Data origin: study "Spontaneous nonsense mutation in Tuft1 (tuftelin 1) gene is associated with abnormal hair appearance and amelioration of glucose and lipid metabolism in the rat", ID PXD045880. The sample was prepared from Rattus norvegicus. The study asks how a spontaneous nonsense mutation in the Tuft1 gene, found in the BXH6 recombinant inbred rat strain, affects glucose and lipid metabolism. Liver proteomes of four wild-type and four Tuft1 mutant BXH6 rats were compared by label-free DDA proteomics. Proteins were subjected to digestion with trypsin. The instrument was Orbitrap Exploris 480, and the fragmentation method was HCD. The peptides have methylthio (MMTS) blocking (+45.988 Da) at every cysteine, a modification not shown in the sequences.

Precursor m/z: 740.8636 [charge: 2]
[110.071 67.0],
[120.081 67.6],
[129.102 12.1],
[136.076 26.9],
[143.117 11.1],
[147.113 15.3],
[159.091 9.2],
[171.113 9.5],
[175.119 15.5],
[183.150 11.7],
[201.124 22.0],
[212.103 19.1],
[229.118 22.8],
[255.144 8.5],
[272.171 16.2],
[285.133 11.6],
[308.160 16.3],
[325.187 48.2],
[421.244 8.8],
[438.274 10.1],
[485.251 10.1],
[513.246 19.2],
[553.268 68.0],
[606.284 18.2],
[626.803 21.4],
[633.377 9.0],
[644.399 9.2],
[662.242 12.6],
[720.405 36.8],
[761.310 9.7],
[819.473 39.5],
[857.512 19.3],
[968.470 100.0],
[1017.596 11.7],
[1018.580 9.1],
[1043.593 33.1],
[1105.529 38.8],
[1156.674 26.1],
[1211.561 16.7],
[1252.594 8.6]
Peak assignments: {"y1": 175.119, "y2": 272.171, "y5": 633.377, "y6": 720.405, "y7": 819.473, "y8": 968.470, "y9": 1105.529, "y9^2": 553.268, "y10": 1252.594, "y10^2": 626.803, "b2": 229.118, "b4": 513.246, "b5": 662.242, "b6": 761.310, "y2-NH3": 255.144, "a2": 201.124, "a4": 485.251, "int. FH": 285.133, "Imm-H": 110.071, "Imm-F": 120.081}
Candidate: DLFHCVSFTIPR
Confidence in the match: more likely than not, 70%
Close rivals: DLFHCVSFTLPR [less likely, 25%]
These differ only by I and L, which have the same mass.
Measured neutral mass: 1479.713 Da